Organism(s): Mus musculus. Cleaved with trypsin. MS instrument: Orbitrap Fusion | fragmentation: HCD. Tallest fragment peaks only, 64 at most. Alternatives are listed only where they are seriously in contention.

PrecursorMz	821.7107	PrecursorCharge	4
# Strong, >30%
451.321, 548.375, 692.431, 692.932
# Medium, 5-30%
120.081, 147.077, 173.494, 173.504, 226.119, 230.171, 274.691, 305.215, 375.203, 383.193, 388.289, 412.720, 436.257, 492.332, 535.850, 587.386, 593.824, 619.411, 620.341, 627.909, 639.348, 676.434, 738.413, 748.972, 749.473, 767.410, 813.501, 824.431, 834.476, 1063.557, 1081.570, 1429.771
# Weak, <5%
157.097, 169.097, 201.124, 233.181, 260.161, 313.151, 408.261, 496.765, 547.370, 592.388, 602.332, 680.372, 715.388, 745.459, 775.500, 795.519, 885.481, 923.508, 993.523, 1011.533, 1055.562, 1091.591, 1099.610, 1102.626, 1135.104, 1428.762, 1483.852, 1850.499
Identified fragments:
451.32,y1+
548.38,y2+
274.69,y2++
619.41,y3+
676.43,y4+
775.50,y5+
436.26,b1+
620.34,b3+
767.41,b4+
824.43,b5+
923.51,b6+
1081.57,b8+
834.48,b11++
602.33,b3-H2O+
1063.56,b8-H2O+
408.26,a1+
157.10,int GV
169.10,int AP
201.12,int SL
226.12,int APG
313.15,int PSQ
587.39,int PGK(tmtpro)
745.46,int K(tmtpro)PSQ
120.08,Imm-F
305.22,whole tag
Best candidate: (tmtpro)-MPSFGVSAPGK(tmtpro)PSQEASLEVGAPK(tmtpro)
Confidence: 0.99
Other candidates: n/a
Precursor mass error: +1.0 ppm
Intensity explained: 53%
Bond coverage: 12 of 23
Source protein: AHNAK nucleoprotein 2 (Ahnak2, A0A7N9VR94)
Residues: 1711-1734
Species: Mus musculus